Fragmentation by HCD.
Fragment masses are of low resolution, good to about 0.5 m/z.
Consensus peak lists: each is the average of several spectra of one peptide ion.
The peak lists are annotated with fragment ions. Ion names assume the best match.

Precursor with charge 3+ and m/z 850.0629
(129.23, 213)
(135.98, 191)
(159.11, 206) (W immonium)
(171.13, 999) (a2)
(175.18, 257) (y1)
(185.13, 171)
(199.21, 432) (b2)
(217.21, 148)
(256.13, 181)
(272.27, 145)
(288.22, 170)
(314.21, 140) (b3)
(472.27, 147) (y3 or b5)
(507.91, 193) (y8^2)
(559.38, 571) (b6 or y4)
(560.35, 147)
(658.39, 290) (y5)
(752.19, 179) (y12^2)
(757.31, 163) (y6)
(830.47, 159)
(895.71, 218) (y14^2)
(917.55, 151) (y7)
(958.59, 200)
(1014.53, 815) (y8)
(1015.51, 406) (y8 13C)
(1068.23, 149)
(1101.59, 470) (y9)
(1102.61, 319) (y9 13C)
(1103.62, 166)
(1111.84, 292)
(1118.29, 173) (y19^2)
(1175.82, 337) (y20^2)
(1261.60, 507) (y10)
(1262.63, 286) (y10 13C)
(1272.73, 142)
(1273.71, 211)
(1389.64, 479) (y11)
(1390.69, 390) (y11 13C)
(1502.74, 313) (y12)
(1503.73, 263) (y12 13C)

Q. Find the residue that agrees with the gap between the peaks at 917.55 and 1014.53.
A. A gap of 96.98 fits proline (P), residue mass 97.05.

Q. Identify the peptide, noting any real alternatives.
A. VVDTGSSLTWLQC[+57.0215]SPC[+57.0215]VVSC[+57.0215]HR
ID confidence: 99%

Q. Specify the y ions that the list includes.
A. y1, y5, y6, y7, y8, y9, y10, y11, y12, y14, y19 and y20.